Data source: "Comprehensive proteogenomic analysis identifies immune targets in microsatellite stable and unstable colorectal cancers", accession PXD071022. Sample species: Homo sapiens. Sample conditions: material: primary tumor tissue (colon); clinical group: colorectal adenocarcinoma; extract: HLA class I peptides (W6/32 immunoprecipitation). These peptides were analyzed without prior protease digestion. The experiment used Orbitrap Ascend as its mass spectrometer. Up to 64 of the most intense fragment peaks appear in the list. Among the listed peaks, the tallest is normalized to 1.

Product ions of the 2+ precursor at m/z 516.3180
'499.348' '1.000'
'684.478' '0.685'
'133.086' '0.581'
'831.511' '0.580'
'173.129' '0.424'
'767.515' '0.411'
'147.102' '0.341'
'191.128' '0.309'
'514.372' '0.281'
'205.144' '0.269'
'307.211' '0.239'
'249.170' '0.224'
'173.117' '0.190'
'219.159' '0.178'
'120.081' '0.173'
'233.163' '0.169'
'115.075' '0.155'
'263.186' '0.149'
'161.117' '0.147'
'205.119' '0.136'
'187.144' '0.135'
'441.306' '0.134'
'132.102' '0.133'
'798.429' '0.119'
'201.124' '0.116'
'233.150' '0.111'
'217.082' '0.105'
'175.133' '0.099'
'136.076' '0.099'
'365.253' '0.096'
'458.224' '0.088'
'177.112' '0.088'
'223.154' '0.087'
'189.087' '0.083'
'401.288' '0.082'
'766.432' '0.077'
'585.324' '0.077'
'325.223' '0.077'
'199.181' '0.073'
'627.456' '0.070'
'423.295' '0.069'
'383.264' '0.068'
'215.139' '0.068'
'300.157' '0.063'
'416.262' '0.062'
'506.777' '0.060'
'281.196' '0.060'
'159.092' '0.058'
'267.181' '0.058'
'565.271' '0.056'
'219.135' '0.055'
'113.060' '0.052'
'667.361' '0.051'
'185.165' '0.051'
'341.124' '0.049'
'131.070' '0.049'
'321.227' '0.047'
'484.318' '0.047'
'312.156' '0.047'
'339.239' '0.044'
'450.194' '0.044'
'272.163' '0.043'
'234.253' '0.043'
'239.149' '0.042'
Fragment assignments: 132.102 is y1, 173.129 is a2, 201.124 is b2, 401.288 is y3, 416.262 is y7^2, 484.318 is p-CH4SO^2, 514.372 is y4, 627.456 is y5, 684.478 is y6, 767.515 is y7-CH4SO, 831.511 is y7
Peptide: SLM(+15.99)GILLRI (firm)
Modified residues: oxidation on M3
Formula: C46H86N12O12S
Precursor error: +0.5 ppm
Matched intensity: 29%
Bond coverage: 6 of 8
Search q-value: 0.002
Protein match: Caspase recruitment domain-containing protein 8 (CARD8, Q9Y2G2)
Protein positions: 297-305
Precursor neutral mass: 1030.621 Da